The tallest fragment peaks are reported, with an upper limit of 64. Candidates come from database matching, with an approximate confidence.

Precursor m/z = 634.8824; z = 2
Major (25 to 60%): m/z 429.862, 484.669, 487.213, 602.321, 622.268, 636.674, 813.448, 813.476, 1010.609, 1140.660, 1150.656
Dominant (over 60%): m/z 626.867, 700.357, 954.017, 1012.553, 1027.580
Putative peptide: KITIIPNVENK
Assignment confidence: probable
Theoretical neutral mass: 1267.7500 Da; Explained intensity: 28%; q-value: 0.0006; Protein match: Transcription-repair-coupling factor (mfd, A0A1J7CSH5); Neutral mass: 1267.750 Da
Ions assigned:
700.357	y6
1027.580	y9
1140.660	y10
813.448	y7

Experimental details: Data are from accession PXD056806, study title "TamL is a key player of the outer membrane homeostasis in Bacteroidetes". Organism(s): Flavobacterium johnsoniae. Experimental condition: medium: CYE medium. Digestion was done with trypsin. Spectra were acquired on timsTOF Pro.